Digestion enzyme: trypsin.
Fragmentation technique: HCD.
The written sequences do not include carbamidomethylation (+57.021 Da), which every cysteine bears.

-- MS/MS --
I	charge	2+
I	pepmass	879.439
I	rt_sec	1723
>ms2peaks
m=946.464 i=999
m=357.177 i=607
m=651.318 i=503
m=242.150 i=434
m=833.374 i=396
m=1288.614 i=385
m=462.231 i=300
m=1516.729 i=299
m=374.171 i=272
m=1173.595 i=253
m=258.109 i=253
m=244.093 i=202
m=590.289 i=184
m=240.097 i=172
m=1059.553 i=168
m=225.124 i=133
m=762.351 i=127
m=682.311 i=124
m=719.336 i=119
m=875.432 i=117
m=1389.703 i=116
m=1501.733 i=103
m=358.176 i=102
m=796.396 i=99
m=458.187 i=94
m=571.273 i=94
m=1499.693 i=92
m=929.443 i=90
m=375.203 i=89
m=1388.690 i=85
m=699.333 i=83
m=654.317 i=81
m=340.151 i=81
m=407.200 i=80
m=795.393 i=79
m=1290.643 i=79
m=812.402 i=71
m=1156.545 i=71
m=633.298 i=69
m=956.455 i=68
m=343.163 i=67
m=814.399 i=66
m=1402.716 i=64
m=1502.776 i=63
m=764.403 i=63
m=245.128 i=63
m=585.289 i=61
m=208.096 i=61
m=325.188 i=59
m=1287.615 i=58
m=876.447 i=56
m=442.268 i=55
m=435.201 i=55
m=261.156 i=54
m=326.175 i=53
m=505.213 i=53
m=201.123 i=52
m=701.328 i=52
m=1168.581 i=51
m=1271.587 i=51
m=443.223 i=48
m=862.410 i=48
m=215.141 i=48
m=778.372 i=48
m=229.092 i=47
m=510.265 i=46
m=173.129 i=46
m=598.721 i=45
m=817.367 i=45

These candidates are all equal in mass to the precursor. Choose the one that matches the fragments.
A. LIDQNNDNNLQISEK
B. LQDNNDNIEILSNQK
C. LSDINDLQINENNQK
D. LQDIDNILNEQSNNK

It is D, LQDIDNILNEQSNNK. Matching the b and y ions to the spectrum gives 1 for A, 4 for B, 1 for C and 16 for D.

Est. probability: 0.99
Fragment ions: {"225.124": "b2-NH3", "229.092": "internal NN", "240.097": "internal EQ-H2O", "242.150": "b2", "244.093": "internal QD", "258.109": "internal EQ", "261.156": "y2", "340.151": "b3-NH3", "343.163": "internal IDN", "357.177": "b3", "358.176": "y3-NH3", "375.203": "y3", "458.187": "internal DIDN", "462.231": "y4", "585.289": "b5", "590.289": "y5", "682.311": "b6-NH3", "699.333": "b6", "701.328": "y6-H2O", "719.336": "y6", "795.393": "b7-NH3", "833.374": "y7", "929.443": "y8-NH3", "946.464": "y8", "1059.553": "y9", "1168.581": "b10", "1173.595": "y10", "1271.587": "y11-NH3", "1288.614": "y11", "1499.693": "y13-NH3", "1516.729": "y13"}